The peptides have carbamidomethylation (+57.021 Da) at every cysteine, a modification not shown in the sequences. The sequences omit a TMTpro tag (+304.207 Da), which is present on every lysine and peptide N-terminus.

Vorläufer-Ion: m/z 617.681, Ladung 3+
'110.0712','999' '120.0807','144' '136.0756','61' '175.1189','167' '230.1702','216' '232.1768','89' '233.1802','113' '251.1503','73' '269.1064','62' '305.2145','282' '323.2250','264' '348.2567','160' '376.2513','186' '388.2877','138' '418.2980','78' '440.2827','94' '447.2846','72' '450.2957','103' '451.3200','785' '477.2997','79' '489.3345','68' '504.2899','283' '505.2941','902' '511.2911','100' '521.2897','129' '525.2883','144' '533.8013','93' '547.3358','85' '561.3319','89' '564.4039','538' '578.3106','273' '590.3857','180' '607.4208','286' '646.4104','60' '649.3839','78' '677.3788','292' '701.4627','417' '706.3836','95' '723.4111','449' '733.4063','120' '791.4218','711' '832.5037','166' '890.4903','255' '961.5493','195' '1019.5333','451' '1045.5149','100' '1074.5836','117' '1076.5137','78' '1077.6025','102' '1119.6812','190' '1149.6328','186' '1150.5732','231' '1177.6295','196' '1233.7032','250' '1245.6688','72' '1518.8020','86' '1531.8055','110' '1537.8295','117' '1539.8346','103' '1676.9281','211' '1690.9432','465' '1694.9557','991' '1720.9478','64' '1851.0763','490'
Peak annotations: 110.0712 = imm. H, 451.3200 = y1, 791.4218 = b5, 564.4039 = y2, 1019.5333 = b7, 701.4627 = y3, 677.3788 = b4, 305.2145 = tag ion, 578.3106 = b3, 890.4903 = b6, 1150.5732 = b8, 961.5493 = y5, 832.5037 = y4, 521.2897 = b2, 649.3839 = a4
Top hit: TDGVNVEMHLK
Match confidence: 99%
Matched intensity: 39%; Backbone bonds with an ion: 9 of 10; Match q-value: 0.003; Species: Rattus norvegicus; Neutral mass: 1850.021 Da; Termini: one end was not made by the enzyme

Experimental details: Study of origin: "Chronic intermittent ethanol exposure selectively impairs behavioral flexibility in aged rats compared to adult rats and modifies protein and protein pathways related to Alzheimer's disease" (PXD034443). The sample comes from Rattus norvegicus. Conditions of this sample: material: hippocampus; time: aged (70 weeks old at start); tmt mix: ethanol gavage and water gavage rats; fraction: 24. enzyme=trypsin. Tandem mass spectra were obtained on Q Exactive HF.